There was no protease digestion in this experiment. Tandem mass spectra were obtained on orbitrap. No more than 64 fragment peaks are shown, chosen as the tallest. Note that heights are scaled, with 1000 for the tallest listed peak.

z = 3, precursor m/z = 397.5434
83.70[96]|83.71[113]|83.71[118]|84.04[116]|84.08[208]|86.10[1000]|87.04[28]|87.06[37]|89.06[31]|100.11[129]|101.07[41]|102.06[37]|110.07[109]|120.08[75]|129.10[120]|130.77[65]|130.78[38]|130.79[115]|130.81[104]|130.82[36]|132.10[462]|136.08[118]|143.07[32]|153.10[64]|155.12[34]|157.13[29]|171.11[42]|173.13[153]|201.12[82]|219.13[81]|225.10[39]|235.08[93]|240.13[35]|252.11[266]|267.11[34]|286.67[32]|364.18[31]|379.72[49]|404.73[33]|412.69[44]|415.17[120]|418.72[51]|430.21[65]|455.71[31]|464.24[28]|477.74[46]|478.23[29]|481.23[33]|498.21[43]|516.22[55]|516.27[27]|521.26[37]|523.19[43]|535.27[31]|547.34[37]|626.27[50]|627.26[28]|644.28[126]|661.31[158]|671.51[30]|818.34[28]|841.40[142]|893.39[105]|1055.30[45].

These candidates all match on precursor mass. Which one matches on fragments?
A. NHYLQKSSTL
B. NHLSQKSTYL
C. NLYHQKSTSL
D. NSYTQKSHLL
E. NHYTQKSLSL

The answer is NHYTQKSLSL, option E. b and y ions matched in the spectrum: 3 for A, 2 for B, 2 for C, 1 for D and 8 for E.

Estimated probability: 0.99
Assigned peaks:
132.10: y1
219.13: y2
547.34: y5
252.11: b2
415.17: b3
516.22: b4
644.28: b5
430.21: b7(2+)
201.12: y2-H2O
235.08: b2-NH3
498.21: b4-H2O
626.27: b5-H2O
627.26: b5-NH3
841.40: b7-H2O
477.74: b8-H2O(2+)
478.23: b8-NH3(2+)
521.26: b9-H2O(2+)
87.06: a1
84.04: immonium Q-NH3
84.08: immonium K-NH3
86.10: immonium L/I
101.07: immonium Q
110.07: immonium H
136.08: immonium Y